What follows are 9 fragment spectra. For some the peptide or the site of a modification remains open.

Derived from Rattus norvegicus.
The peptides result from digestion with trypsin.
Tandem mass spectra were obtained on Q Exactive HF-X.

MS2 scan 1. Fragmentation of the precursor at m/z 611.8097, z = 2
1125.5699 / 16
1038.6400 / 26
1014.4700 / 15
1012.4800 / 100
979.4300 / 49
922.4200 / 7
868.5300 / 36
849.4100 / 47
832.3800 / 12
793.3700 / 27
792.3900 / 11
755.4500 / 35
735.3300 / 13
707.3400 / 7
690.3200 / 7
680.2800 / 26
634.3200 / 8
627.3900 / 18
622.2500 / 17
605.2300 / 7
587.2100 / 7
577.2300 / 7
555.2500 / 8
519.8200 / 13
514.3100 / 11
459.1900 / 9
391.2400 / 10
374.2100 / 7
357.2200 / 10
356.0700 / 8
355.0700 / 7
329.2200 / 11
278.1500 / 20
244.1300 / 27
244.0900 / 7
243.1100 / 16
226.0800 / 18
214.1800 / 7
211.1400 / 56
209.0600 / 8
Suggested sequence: PIYGGTNEIMK (99%)
Fragment ions: b2 211.1400, y2 278.1500, b3 374.2100, y3 391.2400, y5 634.3200, y7 792.3900, b8 832.3800, y8 849.4100, y9 1012.4800, y10 1125.5699

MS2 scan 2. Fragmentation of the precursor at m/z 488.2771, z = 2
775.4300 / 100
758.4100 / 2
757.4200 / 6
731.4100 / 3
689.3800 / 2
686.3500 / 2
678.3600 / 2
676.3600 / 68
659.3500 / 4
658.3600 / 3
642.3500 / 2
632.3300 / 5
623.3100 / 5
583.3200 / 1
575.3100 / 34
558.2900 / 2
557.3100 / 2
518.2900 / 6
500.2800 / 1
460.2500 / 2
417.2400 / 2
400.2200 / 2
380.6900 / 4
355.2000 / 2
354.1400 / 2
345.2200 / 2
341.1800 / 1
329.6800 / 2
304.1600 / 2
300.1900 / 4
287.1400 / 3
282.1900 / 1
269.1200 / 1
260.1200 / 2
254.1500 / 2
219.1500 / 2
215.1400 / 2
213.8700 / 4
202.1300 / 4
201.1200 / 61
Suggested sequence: TVVTGTLER (99%)
Fragment ions: b2 201.1200, int. TGT 260.1200, b3 300.1900, y2 304.1600, y6-18^2+ 329.6800, y3-17 400.2200, y3 417.2400, y4-18 500.2800, y4 518.2900, y5-18 557.3100, y5-17 558.2900, y5 575.3100, y6 676.3600, y7-18 757.4200, y7-17 758.4100, y7 775.4300

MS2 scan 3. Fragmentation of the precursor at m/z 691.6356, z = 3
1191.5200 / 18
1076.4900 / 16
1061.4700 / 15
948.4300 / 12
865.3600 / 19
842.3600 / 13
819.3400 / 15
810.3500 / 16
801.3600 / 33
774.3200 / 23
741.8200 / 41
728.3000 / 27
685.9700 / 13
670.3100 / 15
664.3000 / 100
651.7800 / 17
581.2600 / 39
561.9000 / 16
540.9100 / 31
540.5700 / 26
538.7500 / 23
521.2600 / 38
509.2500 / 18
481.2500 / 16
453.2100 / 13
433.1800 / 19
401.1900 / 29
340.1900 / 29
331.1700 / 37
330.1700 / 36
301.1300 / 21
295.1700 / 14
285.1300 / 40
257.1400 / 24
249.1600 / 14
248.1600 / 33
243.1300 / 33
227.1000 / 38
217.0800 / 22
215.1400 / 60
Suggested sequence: ELFHYQDGAFHM(ox)QYDR (90%)
Fragment ions: a2 215.1400, b2 243.1300, y6^2+ 433.1800, y3 453.2100, b4-18 509.2500, y13^3+ 561.9000, y4 581.2600, b11-18^2+ 664.3000, prec-17^3+ 685.9700, y5 728.3000, b6-17 801.3600, y13-64^2+ 810.3500, y13^2+ 842.3600, y6 865.3600, y7-64 948.4300, b9 1061.4700, y9-64 1076.4900, b10-17 1191.5200

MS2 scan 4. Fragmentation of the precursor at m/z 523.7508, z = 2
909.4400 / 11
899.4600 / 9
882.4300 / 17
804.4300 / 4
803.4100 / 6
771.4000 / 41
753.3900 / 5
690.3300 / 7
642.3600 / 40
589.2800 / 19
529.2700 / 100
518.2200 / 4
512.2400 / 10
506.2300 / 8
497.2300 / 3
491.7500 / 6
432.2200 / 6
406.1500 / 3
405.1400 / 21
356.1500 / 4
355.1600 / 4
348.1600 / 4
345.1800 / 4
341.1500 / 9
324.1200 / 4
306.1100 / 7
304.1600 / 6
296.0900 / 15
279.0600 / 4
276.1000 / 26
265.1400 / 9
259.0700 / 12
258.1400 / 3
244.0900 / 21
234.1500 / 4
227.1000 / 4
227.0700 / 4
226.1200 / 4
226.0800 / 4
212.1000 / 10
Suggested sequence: M(ox)QELPQER (99%)
Fragment ions: int. PQ 226.1200, b2-17 259.0700, y4^2+ 265.1400, b2 276.1000, y2 304.1600, int. PQE 355.1600, b3 405.1400, y3 432.2200, prec-64^2+ 491.7500, y4-17 512.2400, b4 518.2200, y4 529.2700, y5 642.3600, y6-18 753.3900, y6 771.4000, y7-17 882.4300, y7 899.4600

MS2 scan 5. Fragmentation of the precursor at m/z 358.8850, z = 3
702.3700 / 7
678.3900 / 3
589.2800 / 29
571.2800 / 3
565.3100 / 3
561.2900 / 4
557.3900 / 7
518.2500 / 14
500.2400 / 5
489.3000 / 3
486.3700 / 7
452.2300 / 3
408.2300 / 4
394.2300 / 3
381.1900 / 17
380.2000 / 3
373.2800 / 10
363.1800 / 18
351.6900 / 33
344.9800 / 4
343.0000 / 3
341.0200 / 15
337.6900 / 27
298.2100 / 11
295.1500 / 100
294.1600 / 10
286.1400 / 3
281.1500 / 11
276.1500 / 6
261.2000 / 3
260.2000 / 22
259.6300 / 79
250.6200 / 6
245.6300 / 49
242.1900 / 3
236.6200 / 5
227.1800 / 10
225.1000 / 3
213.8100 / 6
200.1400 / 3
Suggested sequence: HGVSHAILLK (99%)
Fragment ions: int. SH 225.1000, y2-18 242.1900, b5-18^2+ 250.6200, b5^2+ 259.6300, y2 260.2000, b3-18 276.1500, b6-18^2+ 286.1400, b3 294.1600, b6^2+ 295.1500, b7^2+ 351.6900, b4-18 363.1800, y3 373.2800, b4 381.1900, b8^2+ 408.2300, y4 486.3700, b5-18 500.2400, b5 518.2500, a6 561.2900, b6-18 571.2800, b6 589.2800, b7 702.3700

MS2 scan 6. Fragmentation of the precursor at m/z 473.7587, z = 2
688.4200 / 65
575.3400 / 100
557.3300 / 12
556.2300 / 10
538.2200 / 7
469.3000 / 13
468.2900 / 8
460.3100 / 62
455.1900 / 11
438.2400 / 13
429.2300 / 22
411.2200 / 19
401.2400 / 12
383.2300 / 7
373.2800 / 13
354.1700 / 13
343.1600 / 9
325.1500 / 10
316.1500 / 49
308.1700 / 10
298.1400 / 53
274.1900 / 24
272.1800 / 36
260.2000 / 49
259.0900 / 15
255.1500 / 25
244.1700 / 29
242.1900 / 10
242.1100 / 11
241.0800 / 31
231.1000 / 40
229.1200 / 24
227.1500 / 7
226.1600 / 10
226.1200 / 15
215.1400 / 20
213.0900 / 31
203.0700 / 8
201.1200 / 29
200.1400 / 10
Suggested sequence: EELDSLIK (99%)
Fragment ions: a2 231.1000, b2-18 241.0800, b2 259.0900, y2 260.2000, int. LDS-18 298.1400, int. LDS 316.1500, b3-18 354.1700, y3 373.2800, int. LDSL 429.2300, y4 460.3100, b5-18 556.2300, y5-18 557.3300, y5 575.3400, y6 688.4200

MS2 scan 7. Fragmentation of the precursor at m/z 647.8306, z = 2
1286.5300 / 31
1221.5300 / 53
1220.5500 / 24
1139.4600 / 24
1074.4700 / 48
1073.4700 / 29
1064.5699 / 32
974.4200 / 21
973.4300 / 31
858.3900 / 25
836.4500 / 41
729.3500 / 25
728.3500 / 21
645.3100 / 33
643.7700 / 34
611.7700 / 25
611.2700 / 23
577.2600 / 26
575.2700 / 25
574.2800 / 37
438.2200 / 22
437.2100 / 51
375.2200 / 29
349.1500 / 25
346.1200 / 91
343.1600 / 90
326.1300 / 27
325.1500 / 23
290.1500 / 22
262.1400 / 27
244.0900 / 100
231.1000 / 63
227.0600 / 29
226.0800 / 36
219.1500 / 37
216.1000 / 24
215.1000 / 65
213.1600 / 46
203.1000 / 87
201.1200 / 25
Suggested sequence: TEDIYNAIIDK (99%)
Fragment ions: a2 203.1000, b2 231.1000, y2 262.1400, b3 346.1200, int. YNA 349.1500, y3 375.2200, y7 836.4500, y9 1064.5699

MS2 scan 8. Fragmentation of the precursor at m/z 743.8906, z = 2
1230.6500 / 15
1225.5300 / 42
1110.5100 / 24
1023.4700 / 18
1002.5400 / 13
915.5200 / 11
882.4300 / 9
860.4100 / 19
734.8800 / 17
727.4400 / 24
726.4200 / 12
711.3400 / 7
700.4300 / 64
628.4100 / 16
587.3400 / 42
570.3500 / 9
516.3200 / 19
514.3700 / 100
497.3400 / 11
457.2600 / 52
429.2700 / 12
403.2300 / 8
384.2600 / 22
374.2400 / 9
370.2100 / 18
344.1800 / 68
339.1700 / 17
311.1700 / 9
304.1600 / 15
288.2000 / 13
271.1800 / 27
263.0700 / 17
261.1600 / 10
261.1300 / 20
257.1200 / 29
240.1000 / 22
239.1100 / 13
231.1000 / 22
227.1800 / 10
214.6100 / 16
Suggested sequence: QQVESSLQPETLK (80%)
Fragment ions: b2-18 239.1100, b2-17 240.1000, b2 257.1200, b3-17 339.1700, int. ETL 344.1800, y5 587.3400, prec-18^2+ 734.8800, b8-18 882.4300, y8 915.5200, y9 1002.5400, y11 1230.6500

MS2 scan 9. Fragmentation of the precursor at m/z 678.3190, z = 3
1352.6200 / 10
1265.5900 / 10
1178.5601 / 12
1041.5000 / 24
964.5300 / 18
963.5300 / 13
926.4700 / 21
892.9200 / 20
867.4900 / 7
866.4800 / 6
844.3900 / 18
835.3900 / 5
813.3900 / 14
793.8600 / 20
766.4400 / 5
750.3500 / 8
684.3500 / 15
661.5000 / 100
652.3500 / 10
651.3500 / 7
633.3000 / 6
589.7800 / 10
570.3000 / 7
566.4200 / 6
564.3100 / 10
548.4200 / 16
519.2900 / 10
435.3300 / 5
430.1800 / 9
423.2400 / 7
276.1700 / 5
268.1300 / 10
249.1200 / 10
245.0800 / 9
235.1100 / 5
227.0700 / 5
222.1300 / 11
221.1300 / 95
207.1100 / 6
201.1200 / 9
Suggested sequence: TFPTSFSSHDLENFFTR (99%)
Fragment ions: a2 221.1300, int. SF 235.1100, b2 249.1200, y2 276.1700, y3 423.2400, y4 570.3000, y9^2+ 589.7800, y10^2+ 633.3000, y5 684.3500, y12^2+ 750.3500, y13^2+ 793.8600, y6 813.3900, y14-18^2+ 835.3900, y14^2+ 844.3900, y15^2+ 892.9200, y7 926.4700, y8 1041.5000, y9 1178.5601, y10 1265.5900, y11 1352.6200